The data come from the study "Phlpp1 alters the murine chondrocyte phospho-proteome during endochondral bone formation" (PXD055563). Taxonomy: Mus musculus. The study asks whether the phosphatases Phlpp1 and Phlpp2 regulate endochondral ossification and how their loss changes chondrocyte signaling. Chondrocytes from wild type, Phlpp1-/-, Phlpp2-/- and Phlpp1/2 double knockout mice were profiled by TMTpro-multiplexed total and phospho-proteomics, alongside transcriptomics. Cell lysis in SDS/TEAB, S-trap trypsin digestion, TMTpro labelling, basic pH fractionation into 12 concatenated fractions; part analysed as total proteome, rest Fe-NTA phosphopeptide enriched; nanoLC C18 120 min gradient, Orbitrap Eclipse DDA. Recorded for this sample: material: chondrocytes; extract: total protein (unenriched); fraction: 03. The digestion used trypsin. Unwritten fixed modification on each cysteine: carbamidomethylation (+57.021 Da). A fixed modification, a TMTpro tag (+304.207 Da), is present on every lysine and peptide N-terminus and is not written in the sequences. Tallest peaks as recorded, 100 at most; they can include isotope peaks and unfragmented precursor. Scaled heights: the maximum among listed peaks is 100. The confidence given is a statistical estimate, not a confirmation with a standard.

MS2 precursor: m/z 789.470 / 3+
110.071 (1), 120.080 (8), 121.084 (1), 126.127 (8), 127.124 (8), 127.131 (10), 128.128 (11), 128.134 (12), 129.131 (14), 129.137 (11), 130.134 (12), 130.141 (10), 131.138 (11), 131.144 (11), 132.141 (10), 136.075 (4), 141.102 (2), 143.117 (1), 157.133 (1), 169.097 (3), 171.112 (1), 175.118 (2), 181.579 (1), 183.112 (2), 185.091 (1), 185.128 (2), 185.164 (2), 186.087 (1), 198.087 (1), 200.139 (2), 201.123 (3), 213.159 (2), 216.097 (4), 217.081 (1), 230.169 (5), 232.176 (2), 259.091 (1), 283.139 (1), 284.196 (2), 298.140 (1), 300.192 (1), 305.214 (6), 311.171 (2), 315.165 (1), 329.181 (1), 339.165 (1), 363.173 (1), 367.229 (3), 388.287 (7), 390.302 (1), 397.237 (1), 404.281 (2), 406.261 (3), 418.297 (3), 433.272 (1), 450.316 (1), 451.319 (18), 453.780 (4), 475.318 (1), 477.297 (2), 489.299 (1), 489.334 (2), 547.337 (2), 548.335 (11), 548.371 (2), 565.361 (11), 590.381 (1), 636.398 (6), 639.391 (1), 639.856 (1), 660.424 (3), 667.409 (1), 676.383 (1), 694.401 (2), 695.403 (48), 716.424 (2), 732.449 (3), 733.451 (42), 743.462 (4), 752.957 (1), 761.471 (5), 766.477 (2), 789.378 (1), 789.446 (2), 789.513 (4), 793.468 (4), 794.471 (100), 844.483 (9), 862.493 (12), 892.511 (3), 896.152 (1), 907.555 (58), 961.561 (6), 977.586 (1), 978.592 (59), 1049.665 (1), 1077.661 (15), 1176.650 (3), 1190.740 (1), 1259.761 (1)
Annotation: 451.319 is y1 | 565.361 is y2 | 636.398 is y3 | 733.451 is y4 | 367.229 is y4++ | 862.493 is y5 | 961.561 is y6 | 1176.650 is y8 | 406.261 is b1 | 477.297 is b2 | 548.335 is b3 | 695.403 is b4 | 794.471 is b5 | 907.555 is b6 | 978.592 is b7 | 1077.661 is b8 | 1190.740 is b9 | 716.424 is y4-NH3 | 844.483 is y5-H2O | 1259.761 is b10-H2O | 667.409 is a4 | 766.477 is a5 | 1049.665 is a8 | 141.102 is PA-CO internal | 143.117 is AV-CO internal | 157.133 is LA-CO internal | 169.097 is PA internal | 171.112 is AV internal | 183.112 is LS-H2O internal | 185.128 is LA internal | 185.164 is VL-CO internal | 186.087 is AN internal | 198.087 is SQ-H2O internal | 201.123 is LS internal | 213.159 is VL internal | 216.097 is SQ internal | 283.139 is PAN internal | 284.196 is VLA internal | 298.140 is EPA internal | 300.192 is VLS internal | 311.171 is LSQ-H2O internal | 315.165 is SQV internal | 329.181 is LSQ internal | 120.080 is F immonium | 305.214 is cleaved tag | 126.127 is tag reporter | 127.124 is tag reporter | 127.131 is tag reporter | 128.128 is tag reporter | 128.134 is tag reporter | 129.131 is tag reporter | 129.137 is tag reporter | 130.134 is tag reporter | 130.141 is tag reporter | 131.138 is tag reporter | 131.144 is tag reporter | 132.141 is tag reporter | 121.084 is F immonium 13C
Suggested sequence: TAAFVLAVLSQVEPANK, 99%
Share of listed intensity explained: 87%
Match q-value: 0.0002
Source protein: RNA helicase (Ddx19b, Q8BZY3)
Location: 160-176
Organism: Mus musculus
Measured neutral mass: 2365.388 Da